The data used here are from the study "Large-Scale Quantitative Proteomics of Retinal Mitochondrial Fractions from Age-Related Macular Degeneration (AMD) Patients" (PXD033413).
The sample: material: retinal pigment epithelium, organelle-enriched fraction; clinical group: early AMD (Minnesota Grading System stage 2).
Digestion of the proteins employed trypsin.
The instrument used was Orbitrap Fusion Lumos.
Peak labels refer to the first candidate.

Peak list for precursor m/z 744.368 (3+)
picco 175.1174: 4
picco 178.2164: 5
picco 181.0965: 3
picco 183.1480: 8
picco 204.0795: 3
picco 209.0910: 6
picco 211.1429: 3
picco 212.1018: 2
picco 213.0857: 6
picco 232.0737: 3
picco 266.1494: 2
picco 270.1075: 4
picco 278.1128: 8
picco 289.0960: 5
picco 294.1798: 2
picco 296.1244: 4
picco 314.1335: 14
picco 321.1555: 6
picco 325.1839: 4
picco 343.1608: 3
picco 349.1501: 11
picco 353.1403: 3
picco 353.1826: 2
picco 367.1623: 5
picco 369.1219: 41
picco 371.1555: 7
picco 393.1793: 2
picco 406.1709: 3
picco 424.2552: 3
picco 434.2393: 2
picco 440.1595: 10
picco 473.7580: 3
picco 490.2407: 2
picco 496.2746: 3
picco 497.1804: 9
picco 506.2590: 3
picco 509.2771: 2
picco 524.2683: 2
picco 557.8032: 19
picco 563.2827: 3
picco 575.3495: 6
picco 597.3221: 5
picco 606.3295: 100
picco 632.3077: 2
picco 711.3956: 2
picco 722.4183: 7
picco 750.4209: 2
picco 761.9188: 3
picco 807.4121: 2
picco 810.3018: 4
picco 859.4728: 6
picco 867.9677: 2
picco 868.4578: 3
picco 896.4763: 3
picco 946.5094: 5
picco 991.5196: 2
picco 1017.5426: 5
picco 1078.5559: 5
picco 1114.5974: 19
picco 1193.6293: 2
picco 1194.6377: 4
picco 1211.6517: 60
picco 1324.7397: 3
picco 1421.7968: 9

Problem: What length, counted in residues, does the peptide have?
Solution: Residues: 21.

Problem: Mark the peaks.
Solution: y1 +R at 175.1174 | y5 at 575.3495 | y6 +F at 722.4183 | y7 +H at 859.4728 | y8 +S at 946.5094 | y8 2+ at 473.7580 | y9 +A at 1017.5426 | y9 2+ at 509.2771 | y10 +P at 1114.5974 | y10 2+ at 557.8032 | y11 +P at 1211.6517 | y11 2+ at 606.3295 | y12 +I at 1324.7397 | y13 +P at 1421.7968 | y13 2+ at 711.3956 | y14 2+ +T at 761.9188 | y16 2+ +PD at 867.9677 | y17 2+ +G at 896.4763 | b2 +[Gln->pyro-Glu]-QP at 209.0910 | b3 +C[Carbamidomethyl] at 369.1219 | b4 +A at 440.1595 | b5 +G at 497.1804 | b8 +PDT at 810.3018 | y11-H2O at 1193.6293 | y11-H2O 2+ at 597.3221 | a2 at 181.0965 | internal-PI-CO at 183.1480 | internal-C[Carbamidomethyl]A-CO at 204.0795 | internal-PI at 211.1429 | internal-PD at 213.0857 | internal-C[Carbamidomethyl]A at 232.0737 | internal-PPA at 266.1494 | internal-GPD at 270.1075 | internal-C[Carbamidomethyl]AG at 289.0960 | internal-PDT-H2O at 296.1244 | internal-PDT at 314.1335 | internal-PPAS at 353.1826 | internal-GPDT at 371.1555 | internal-PPASH at 490.2407 | internal-PDTPI at 524.2683

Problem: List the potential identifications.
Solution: [Gln->pyro-Glu]-QPC[Carbamidomethyl]AGPDTPIPPASHFSLSLR (high)

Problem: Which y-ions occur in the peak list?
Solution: y1, y5, y6, y7, y8, y9, y10, y11, y12, y13, y14, y16 and y17.

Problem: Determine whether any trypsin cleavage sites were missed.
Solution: No, none.